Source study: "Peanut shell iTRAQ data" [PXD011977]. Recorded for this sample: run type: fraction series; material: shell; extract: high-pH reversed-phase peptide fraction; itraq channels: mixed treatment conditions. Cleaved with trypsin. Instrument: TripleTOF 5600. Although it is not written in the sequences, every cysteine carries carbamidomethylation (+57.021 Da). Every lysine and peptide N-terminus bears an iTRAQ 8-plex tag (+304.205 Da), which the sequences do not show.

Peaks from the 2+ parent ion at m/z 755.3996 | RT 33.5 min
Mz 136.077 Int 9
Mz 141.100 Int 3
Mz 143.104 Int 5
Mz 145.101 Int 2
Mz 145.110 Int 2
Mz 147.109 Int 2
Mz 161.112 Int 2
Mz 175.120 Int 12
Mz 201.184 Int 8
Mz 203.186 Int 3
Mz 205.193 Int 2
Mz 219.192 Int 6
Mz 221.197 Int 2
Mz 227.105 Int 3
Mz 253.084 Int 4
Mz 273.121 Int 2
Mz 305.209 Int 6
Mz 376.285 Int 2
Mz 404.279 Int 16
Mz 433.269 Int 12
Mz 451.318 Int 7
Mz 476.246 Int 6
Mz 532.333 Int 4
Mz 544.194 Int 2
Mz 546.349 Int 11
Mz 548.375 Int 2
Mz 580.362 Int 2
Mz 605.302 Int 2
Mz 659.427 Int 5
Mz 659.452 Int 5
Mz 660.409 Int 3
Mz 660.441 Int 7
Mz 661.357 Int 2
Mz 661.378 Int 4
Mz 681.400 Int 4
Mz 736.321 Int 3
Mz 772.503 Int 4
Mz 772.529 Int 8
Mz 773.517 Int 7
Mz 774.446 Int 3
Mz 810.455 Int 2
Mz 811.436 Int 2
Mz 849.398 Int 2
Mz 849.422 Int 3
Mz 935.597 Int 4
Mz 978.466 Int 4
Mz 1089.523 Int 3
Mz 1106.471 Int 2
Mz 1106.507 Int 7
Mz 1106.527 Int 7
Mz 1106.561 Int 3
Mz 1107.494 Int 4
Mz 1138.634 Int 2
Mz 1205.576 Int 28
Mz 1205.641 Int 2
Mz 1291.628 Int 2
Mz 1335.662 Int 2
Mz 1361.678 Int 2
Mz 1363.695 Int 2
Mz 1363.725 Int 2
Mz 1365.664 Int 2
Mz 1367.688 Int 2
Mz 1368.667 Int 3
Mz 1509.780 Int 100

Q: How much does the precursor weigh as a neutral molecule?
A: It comes to 1508.785 Da, via (m/z − 1.00728) × 2.

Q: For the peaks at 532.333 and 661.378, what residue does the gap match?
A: The interval measures 129.045 and matches glutamate (E), residue mass 129.043.

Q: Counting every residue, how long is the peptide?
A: A total of 10 residues.

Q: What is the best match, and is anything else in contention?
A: VQEIMESVDR
Reliability: 99%

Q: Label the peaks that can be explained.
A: 175.120 -> y1+, 273.121 -> y2-NH3+, 305.209 -> cleaved tag, 376.285 -> a1+, 404.279 -> b1+, 476.246 -> y4+, 532.333 -> b2+, 661.378 -> b3+, 736.321 -> y6+, 849.422 -> y7+, 978.466 -> y8+, 1106.507 -> y9+, 1335.662 -> b9+, 1509.780 -> p+

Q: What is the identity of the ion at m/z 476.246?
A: m/z 476.246 represents y4+, namely the last 4 residues (SVDR), charge 1+.

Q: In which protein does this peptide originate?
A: diaminopimelate decarboxylase (Ahy_B10g105507, A0A444X8L1), residues 85 to 94 (not unique: other genes encoding it, 1).

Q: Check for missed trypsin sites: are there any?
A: No.